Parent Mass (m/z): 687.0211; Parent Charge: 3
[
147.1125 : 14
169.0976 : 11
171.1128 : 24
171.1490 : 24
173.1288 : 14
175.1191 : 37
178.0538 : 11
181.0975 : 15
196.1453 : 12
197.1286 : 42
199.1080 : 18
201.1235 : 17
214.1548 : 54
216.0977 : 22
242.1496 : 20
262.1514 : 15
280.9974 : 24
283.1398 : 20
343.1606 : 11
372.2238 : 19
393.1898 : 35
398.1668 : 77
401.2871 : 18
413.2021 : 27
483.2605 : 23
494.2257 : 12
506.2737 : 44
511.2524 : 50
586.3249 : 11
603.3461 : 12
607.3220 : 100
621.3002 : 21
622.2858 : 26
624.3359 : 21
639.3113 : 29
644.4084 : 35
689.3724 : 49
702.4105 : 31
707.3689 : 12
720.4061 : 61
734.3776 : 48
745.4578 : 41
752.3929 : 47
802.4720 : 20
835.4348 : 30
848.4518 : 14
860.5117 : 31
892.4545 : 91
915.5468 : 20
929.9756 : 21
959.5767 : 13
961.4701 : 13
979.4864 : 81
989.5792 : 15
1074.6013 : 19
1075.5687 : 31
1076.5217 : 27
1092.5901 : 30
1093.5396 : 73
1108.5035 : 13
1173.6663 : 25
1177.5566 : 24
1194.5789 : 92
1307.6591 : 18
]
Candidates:
  QLPANDLITNSGDLTIMSR: 99%
PTMs: none
Molecular formula: C86H147N25O31S
Theoretical neutral mass: 2058.0416 Da
Precursor mass error: -0.0 ppm
Bonds covered: 14 of 18
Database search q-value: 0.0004
From protein: Tricalbin-1 (TCB1, Q12466)
Position in protein: 981-999
Organism: Saccharomyces cerevisiae
Precursor neutral mass: 2058.041 Da
Peak identities: 175.1191 [y1]; 262.1514 [y2]; 393.1898 [y3]; 506.2737 [y4]; 607.3220 [y5]; 720.4061 [y6]; 835.4348 [y7]; 892.4545 [y8]; 979.4864 [y9]; 1093.5396 [y10]; 1194.5789 [y11]; 1307.6591 [y12]; 242.1496 [b2]; 639.3113 [b6]; 752.3929 [b7]; 961.4701 [y9-18]; 1177.5566 [y11-17]; 621.3002 [b6-18]; 622.2858 [b6-17]; 734.3776 [b7-18]; 848.4518 [b8-17]; 214.1548 [a2]; 169.0976 [internal PA]; 216.0977 [internal TN]; 283.1398 [internal PAN]; 343.1606 [internal NDL]; 398.1668 [internal PAND]; 511.2524 [internal PANDL]; 624.3359 [internal PANDLI]

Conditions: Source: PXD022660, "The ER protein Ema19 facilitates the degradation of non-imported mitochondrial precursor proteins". Species in the dataset: Chlamydomonas reinhardtii and Saccharomyces cerevisiae. Experimental condition: material: cell lysate; medium: full medium with 2% glucose; extract: GFP-Trap co-immunoprecipitation, on-bead tryptic digest. The peptides result from digestion with trypsin. MS instrument: Q Exactive HF. Note that fragments of known charge are reported as if singly charged.